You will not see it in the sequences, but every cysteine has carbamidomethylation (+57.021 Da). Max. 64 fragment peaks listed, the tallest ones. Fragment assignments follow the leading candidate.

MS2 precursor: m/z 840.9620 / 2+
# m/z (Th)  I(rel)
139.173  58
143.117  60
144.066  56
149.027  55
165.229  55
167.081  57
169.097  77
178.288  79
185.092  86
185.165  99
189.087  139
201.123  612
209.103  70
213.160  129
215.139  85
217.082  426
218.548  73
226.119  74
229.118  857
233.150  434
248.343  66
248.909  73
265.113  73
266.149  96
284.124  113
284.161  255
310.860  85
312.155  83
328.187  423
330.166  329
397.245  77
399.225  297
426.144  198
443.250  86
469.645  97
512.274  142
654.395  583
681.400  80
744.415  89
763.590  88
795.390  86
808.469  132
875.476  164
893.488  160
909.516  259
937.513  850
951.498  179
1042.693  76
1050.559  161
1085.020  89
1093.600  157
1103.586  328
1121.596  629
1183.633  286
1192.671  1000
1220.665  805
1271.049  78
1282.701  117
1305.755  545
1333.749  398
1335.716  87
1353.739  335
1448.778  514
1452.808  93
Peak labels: int PS-H2O = 167.081, int PS = 185.092, int IV-CO = 185.165, int DT-CO = 189.087, a2 = 201.123, int IV = 213.160, y2-H2O = 215.139, int DT = 217.082, b2 = 229.118, y2 = 233.150, int PSV-H2O = 266.149, int PGE = 284.124, int PSV = 284.161, b3 = 328.187, y3-H2O = 330.166, int PSVL = 397.245, b4 = 399.225, y4-H2O = 443.250, int PSVLD = 512.274, b6 = 654.395, y7 = 744.415, b8 = 808.469, a9 = 909.516, b9 = 937.513, a11 = 1093.600, b11-H2O = 1103.586, b11 = 1121.596, y11 = 1183.633, a12 = 1192.671, b12 = 1220.665, y12 = 1282.701, a13 = 1305.755, b13 = 1333.749, y13 = 1353.739, b14 = 1448.778, y14 = 1452.808
ID: DIVAVRPGEPSVLDTL [high, 99%]
PTMs: none | Molecular formula: C74H125N19O25 | Calculated monoisotopic mass: 1679.9094 Da | Intensity explained: 82% | Bond coverage: 11 of 15 | Source protein: Ribonuclease P protein subunit p30 (CELE_H35B03.2, V6CJB4) | Organism: Caenorhabditis elegans | Measured neutral mass: 1679.909 Da | Residues whose order the peaks leave open: D1-I2, P7-G8, P10-S11, T15-L16

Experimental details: In terms of species, the sample is from Caenorhabditis elegans. The sample: strain: syp-4::ha(ie29); gfp::cosa-1(meIs8); genotype: HA-tagged SYP-4, GFP-tagged COSA-1; material: meiotic nuclei from germline; time: young adult (48 hours after L1); medium: peptone-enriched nematode growth medium with E. coli OP50; treatment: bait: anti-HA antibody (SYP-4::HA); extract: anti-HA immunoprecipitation, in-gel digestion. The digestion used chymotrypsin.